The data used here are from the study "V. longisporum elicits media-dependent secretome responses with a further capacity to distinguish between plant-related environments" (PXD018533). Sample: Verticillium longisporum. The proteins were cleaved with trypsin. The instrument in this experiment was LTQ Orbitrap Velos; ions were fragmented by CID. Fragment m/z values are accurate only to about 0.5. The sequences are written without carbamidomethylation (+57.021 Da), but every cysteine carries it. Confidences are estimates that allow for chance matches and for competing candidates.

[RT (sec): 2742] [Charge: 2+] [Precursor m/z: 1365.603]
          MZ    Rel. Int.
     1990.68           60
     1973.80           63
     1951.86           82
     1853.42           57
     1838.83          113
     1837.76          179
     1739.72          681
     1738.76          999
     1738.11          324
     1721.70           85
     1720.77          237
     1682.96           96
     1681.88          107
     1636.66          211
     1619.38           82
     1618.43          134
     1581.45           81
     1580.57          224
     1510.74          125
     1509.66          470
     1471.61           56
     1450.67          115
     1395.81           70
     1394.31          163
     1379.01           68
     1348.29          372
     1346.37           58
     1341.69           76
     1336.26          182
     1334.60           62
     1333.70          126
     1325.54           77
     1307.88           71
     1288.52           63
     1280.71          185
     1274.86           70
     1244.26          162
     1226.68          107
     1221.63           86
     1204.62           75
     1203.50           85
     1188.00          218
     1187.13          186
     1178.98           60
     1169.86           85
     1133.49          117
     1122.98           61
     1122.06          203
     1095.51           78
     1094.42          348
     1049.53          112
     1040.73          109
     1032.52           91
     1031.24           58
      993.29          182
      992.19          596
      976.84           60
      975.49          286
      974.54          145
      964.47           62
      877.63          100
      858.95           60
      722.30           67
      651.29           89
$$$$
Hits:
1. DQIMYAGNVGTADNWGCNM(+15.99)QIIDK | 99%
Mods: oxidation on M19; Backbone bonds with an ion: 15 of 23; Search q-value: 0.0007; Cleavage: one end was not made by the enzyme
Labelled peaks: y7 (877.63) | y9 (1094.42) | y10 (1280.71) | y12 (1509.66) | y13 (1580.57) | y14 (1681.88) | y15 (1738.76) | y16 (1837.76) | y17 (1951.86) | y19(2+) (1040.73) | y20(2+) (1122.06) | y21(2+) (1188.00) | y22(2+) (1244.26) | y23(2+) (1307.88) | b5 (651.29) | b6 (722.30) | b9 (992.19) | b10 (1049.53) | b12 (1221.63) | b14 (1450.67) | b15 (1636.66) | y15-18 (1720.77) | y18-18 (1990.68) | b9-18 (974.54) | b9-17 (975.49) | b10-17 (1032.52) | b11-17 (1133.49) | b12-18 (1203.50) | a9 (964.47) | b9+i (993.29) | y9+i (1095.51) | b12-18+i (1204.62) | y12+i (1510.74) | y13+i (1581.45) | y14+i (1682.96) | y15-18+i (1721.70) | y15+i (1739.72) | y16+i (1838.83)